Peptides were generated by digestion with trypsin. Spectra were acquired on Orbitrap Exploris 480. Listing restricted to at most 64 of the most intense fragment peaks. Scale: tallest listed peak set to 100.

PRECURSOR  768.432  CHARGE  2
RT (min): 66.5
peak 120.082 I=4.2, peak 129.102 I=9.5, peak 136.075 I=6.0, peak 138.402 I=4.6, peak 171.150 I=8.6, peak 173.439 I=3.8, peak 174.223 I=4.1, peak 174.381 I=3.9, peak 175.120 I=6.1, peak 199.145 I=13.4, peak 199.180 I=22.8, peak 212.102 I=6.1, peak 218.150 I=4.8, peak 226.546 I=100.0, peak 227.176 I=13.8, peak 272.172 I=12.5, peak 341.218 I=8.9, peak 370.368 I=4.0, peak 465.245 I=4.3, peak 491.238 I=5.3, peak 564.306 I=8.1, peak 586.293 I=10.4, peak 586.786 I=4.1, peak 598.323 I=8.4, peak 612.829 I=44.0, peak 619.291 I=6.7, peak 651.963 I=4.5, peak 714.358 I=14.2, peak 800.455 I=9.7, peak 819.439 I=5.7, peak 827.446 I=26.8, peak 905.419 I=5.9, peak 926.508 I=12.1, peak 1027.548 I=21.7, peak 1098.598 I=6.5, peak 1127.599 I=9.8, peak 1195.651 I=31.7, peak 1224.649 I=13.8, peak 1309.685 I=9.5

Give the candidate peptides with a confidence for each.
LINPATVLQGQEPR
Confidence: almost certain
Alternatives: nothing close

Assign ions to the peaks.
1195.65: y11, 827.45: y7, 199.18: a2, 1027.55: y9, 714.36: y6, 227.18: b2, 272.17: y2, 926.51: y8, 586.29: y5, 1309.69: y12, 341.22: b3, 598.32: y11^2, 1098.60: y10, 212.10: int. NP, 175.12: y1

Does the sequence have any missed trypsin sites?
None present.

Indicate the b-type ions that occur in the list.
b2 and b3.